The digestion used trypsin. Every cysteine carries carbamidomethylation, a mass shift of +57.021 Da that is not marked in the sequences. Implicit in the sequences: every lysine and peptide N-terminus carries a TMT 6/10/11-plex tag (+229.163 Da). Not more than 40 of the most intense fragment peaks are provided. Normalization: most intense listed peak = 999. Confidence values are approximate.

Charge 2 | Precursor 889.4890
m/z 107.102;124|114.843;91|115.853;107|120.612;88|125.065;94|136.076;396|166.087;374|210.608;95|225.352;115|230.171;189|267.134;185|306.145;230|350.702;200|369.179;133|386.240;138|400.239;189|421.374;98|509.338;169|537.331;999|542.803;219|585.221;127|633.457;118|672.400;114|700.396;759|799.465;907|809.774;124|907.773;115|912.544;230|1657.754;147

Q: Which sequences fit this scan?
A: IGHYVLGDTLGVGTF
Estimated confidence: 99%
Next best: none in contention

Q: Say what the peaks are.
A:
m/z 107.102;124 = ?|114.843;91 = ?|115.853;107 = ?|120.612;88 = ?|125.065;94 = ?|136.076;396 = imm Y|166.087;374 = y_1|210.608;95 = ?|225.352;115 = ?|230.171;189 = tag ion|267.134;185 = y_2|306.145;230 = y_3-18|350.702;200 = ?|369.179;133 = ?|386.240;138 = ?|400.239;189 = ?|421.374;98 = ?|509.338;169 = a_3|537.331;999 = b_3|542.803;219 = b_8^2|585.221;127 = ?|633.457;118 = ?|672.400;114 = a_4|700.396;759 = b_4|799.465;907 = b_5|809.774;124 = ?|907.773;115 = ?|912.544;230 = b_6|1657.754;147 = ?

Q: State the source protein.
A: 5'-AMP-activated protein kinase catalytic subunit alpha-2 (PRKAA2, P54646), residues 13 to 27.

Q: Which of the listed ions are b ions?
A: b3, b4, b5, b6 and b8.

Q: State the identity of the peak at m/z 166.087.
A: Ion y_1 is the peak at m/z 166.087: the last residue (F), charge 1+.

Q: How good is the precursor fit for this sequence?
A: Compared with the calculated m/z (889.4879), the error amounts to +1.2 ppm.